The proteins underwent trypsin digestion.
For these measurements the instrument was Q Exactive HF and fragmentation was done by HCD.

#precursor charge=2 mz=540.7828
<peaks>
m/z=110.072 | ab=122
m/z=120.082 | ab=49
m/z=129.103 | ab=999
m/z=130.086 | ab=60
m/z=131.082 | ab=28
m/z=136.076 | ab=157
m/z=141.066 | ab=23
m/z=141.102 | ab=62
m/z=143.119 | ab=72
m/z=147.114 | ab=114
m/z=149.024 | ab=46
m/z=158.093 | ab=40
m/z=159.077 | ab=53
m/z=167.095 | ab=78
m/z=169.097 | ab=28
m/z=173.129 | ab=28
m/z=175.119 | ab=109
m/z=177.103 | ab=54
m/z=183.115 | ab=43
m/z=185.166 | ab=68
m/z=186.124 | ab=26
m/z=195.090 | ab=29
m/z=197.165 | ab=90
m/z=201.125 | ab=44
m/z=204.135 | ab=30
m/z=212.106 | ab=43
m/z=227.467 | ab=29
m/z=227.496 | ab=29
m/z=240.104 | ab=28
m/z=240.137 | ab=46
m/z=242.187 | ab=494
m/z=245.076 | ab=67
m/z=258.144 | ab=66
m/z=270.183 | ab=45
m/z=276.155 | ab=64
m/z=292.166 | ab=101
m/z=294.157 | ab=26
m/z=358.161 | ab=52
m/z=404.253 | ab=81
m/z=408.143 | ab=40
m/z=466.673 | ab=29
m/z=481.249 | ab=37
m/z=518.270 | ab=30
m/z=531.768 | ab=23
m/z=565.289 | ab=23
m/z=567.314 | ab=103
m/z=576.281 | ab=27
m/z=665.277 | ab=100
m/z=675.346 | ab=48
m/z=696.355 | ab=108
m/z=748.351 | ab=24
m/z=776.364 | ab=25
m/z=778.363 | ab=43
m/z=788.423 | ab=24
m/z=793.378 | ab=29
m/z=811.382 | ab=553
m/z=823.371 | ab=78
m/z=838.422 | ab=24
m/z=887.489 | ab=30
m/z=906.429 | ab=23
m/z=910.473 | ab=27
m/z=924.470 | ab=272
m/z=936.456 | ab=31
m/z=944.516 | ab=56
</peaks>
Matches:
- [Carbamidomethyl]-VIDEYKEK - 85%
- none of these - 15%
Mods: carbamidomethylation on the N-terminus
Chemical formula: C48H77N11O17
Calculated monoisotopic mass: 1079.5499 Da
Mass error: +1.1 ppm
Backbone bonds with an ion: 7 of 7
Fragment assignments:
| m/z | ion |
|---|---|
| 147.114 | y1 |
| 276.155 | y2 |
| 404.253 | y3 |
| 567.314 | y4 |
| 696.355 | y5 |
| 811.382 | y6 |
| 924.470 | y7 |
| 270.183 | b2 |
| 130.086 | y1-NH3 |
| 258.144 | y2-H2O |
| 793.378 | y6-H2O |
| 129.103 | a1 |
| 242.187 | a2 |
| 531.768 | precursor-H2O++ |
| 245.076 | internal-DE |
| 292.166 | internal-YK |
| 358.161 | internal-IDE |
| 408.143 | internal-DEY |
| 136.076 | immonium Y |